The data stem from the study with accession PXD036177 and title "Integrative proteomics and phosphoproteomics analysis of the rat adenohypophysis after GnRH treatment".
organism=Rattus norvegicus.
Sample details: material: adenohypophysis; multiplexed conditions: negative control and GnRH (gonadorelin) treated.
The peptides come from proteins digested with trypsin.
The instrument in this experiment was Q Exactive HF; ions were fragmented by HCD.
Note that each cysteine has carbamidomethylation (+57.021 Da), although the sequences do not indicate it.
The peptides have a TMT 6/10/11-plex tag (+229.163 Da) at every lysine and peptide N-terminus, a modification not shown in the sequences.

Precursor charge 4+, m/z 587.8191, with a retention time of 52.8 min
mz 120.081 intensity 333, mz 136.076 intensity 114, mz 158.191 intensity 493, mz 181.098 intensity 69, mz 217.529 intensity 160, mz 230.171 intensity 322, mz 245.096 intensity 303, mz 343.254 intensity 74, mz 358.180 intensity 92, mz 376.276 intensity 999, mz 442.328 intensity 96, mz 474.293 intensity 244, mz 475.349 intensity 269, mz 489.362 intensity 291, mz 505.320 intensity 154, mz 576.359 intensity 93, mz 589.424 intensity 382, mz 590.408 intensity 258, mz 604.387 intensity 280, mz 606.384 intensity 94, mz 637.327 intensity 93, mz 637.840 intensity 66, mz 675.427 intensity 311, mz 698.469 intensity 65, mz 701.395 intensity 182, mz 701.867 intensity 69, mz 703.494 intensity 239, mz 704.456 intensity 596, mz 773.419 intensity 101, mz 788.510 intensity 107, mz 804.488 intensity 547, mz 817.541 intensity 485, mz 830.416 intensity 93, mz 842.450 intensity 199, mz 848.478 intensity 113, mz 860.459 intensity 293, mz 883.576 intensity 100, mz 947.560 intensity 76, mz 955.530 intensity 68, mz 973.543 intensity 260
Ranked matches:
1. ITGEAFVQFASQELAEK, carrying a sodium ion in place of a proton (+21.982 Da) at an undetermined site (40%)
Peaks accounted for: 376.276 (y1); 120.081 (immonium F); 230.171 (cleaved tag); 701.395 (b5); 505.320 (y2); 848.478 (b6); 637.327 (y9++); 576.359 (y3); 343.254 (b1)